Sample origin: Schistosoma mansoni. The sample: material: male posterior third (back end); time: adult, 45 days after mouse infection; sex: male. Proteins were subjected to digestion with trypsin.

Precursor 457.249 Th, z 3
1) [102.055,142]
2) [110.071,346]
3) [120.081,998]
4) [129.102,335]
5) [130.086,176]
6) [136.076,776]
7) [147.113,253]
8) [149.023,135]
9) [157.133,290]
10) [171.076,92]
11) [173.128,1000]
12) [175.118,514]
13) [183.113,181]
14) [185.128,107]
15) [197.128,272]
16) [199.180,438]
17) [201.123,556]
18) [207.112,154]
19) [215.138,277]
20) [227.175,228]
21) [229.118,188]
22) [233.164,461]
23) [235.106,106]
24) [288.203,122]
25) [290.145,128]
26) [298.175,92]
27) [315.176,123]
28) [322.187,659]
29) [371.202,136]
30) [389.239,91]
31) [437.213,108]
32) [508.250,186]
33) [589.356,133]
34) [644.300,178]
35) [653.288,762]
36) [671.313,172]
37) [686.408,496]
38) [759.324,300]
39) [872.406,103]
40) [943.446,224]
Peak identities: imm. E = 102.06, imm. H = 110.07, y1-H2O = 129.10, y1-NH3 = 130.09, y1 = 147.11, a2 = 173.13, b2-H2O = 183.11, b2 = 201.12, y3 = 371.20, y6 = 644.30, y7 = 759.32, y8 = 872.41, y9 = 943.45
Leading candidate: SILIAIDGSEHSK (confidence 0.99)
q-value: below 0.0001 | Protein: Smp_200240 (G4V5S1) | Location: 19-31 | Species: Schistosoma mansoni | Order taken from the database: S1-I2, G8-E10, H11-S12